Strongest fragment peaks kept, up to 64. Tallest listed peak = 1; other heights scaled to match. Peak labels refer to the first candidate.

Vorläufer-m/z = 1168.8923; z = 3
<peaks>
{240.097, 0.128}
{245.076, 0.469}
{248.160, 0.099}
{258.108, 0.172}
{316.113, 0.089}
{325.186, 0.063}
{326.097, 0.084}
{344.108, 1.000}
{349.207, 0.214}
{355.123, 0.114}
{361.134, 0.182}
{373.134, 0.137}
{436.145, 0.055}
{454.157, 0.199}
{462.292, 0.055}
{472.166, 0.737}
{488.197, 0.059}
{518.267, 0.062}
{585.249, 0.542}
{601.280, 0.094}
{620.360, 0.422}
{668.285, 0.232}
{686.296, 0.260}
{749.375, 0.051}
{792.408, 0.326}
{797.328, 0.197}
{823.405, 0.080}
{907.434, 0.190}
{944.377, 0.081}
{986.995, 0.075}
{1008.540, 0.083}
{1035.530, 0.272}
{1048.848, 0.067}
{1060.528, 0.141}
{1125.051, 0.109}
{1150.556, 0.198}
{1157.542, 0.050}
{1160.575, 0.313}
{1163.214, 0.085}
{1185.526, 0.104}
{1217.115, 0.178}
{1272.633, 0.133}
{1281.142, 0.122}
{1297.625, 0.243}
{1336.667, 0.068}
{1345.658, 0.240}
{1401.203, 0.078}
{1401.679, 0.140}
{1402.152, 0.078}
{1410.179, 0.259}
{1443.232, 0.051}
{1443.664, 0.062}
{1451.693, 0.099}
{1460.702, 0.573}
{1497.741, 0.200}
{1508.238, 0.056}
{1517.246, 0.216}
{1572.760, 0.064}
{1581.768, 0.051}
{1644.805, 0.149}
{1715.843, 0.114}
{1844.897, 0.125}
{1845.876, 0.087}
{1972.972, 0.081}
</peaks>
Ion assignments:
- y2+, 248.160
- y3+, 349.207
- y4+, 462.292
- y6+, 620.360
- y8+, 792.408
- y9+, 907.434
- y10+, 1035.530
- y10++, 518.267
- y11+, 1150.556
- y12+, 1297.625
- y14+, 1497.741
- y14++, 749.375
- y15+, 1644.805
- y16+, 1715.843
- y17+, 1844.897
- y18+, 1972.972
- y18++, 986.995
- y19++, 1060.528
- y20++, 1125.051
- y21++, 1160.575
- y22++, 1217.115
- y23++, 1281.142
- y24++, 1345.658
- y25++, 1410.179
- y26++, 1460.702
- y27++, 1517.246
- b3+, 344.108
- b4+, 472.166
- b5+, 585.249
- b6+, 686.296
- b8+, 944.377
- b10+, 1185.526
- y23-NH3++, 1272.633
- y25-NH3++, 1401.679
- y26-H2O++, 1451.693
- y27-H2O++, 1508.238
- y28-NH3++, 1572.760
- b3-H2O+, 326.097
- b4-H2O+, 454.157
- b6-H2O+, 668.285
- b7-H2O+, 797.328
- a3+, 316.113
- parent-NH3+++, 1163.214
- EQ-H2O internal, 240.097
- DE internal, 245.076
- EQ internal, 258.108
- DEQ-H2O internal, 355.123
- DEQ internal, 373.134
- TEEQ internal, 488.197
Candidate sequences:
* (+42.01)-GDEQLTEEQIAEFKEAFSLFDKDGDGTITTK, probability 99%
Molecular formula: C153H234N36O58
Matched intensity: 90%
Bond coverage: 24 of 30
Order not fixed by the main ion series: G1-E3, S18-L19, G24-D25, G26-T27, T30-K31

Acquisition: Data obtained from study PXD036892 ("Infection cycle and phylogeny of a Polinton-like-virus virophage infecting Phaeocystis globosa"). Viral lysates: SDS lysis, SDS-PAGE and in-gel trypsin digestion, 60 min gradient. Cells: SDS lysis, bead beating and sonication, S-Trap in-solution trypsin digestion, 120 min gradient. Nano-LC-MS/MS on Q Exactive Plus or HF, positive mode, data-dependent HCD. Enzyme: trypsin. These are HCD spectra.